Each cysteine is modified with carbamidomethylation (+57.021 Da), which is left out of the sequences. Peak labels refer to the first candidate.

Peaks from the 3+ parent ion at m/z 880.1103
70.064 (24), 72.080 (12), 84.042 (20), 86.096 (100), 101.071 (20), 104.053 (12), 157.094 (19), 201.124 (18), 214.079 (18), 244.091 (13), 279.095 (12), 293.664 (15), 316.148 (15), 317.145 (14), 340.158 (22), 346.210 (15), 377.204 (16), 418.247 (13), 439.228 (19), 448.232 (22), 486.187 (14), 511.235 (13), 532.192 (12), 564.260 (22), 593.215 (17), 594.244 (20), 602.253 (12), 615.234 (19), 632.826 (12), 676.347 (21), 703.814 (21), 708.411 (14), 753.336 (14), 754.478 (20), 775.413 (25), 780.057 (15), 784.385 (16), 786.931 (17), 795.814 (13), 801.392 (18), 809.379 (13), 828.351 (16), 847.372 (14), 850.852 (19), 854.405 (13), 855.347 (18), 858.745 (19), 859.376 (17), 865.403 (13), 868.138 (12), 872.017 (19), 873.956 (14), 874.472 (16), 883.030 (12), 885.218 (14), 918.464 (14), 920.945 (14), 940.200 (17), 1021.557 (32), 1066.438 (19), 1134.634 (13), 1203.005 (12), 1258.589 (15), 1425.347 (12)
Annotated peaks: 70.064 (imm(P)), 72.080 (imm(V)), 86.096 (imm(L/I)), 101.071 (imm(Q)), 201.124 (b2), 316.148 (b3), 346.210 (internal FVV), 439.228 (internal PQNV), 448.232 (y3), 594.244 (b5), 676.347 (y5), 775.413 (y6), 786.931 (y13++), 874.472 (y7), 1021.557 (y8), 1134.634 (y9)
Peptide call: TVDYDTTVGNPQNVLFVVIDCLR [high, 90%]
PTMs: only the fixed ones
Chemical formula: C116H184N30O38S
Calculated monoisotopic mass: 2637.3109 Da
Error: -0.7 ppm
Share of listed intensity explained: 34%
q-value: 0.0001
Protein match: Arylsulfatase (aslA, I3R4Y1)
Location: 31-53
Organism: Haloferax mediterranei
Observed mass: 2637.309 Da
Order taken from the database: T1-V2, Y4-D5, T6-N10, P11-V14, I19-D20, C21-R23

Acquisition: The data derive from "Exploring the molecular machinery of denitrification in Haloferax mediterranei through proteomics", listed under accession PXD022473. This one is from Haloferax mediterranei ATCC 33500. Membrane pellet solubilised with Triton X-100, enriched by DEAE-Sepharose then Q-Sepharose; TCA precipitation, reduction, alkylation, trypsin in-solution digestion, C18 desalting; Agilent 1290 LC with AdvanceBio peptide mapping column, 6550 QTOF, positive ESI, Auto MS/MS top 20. Conditions of this sample: strain: R-4 (ATCC 33500); material: membrane fraction (detergent micelles); genotype: wild type; treatment: anaerobic with 50 mM nitrate (denitrifying); time: 6 days anaerobic incubation; medium: 20% salt water with 0.5% yeast extract; extract: Triton X-100 solubilised membrane proteins; method: reversed-phase peptide LC, positive ESI QTOF, Auto MS/MS. The proteins had been digested by trypsin. Fragmented using CID.